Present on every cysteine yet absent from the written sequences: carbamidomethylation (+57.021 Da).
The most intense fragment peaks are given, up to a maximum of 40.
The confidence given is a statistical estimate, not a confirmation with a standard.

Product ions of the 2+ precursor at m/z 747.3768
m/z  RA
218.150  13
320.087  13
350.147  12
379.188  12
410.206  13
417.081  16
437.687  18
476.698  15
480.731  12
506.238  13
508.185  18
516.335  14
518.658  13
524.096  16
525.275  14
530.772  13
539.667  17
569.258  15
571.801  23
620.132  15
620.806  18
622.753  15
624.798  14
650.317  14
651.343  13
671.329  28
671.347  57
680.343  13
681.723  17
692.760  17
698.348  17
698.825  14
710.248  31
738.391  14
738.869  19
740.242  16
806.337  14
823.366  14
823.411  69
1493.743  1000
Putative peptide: VHDVTRDPNGVER [low, 60%]; something else [low, 40%]
Measured neutral mass: 1492.739 Da
Fragment ions: 1493.74 parent, 823.41 b7, 671.35 y6, 571.80 y10(2+), 738.87 parent-17(2+), 620.81 y11-17(2+)

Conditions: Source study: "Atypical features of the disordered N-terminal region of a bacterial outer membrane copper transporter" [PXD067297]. The analysed material came from Caulobacter vibrioides NA1000. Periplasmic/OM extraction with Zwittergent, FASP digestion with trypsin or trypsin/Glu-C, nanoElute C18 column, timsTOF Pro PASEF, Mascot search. The sample: strain: NA1000; medium: PYE. Cleaved with trypsin. The experiment used timsTOF Pro as its mass spectrometer.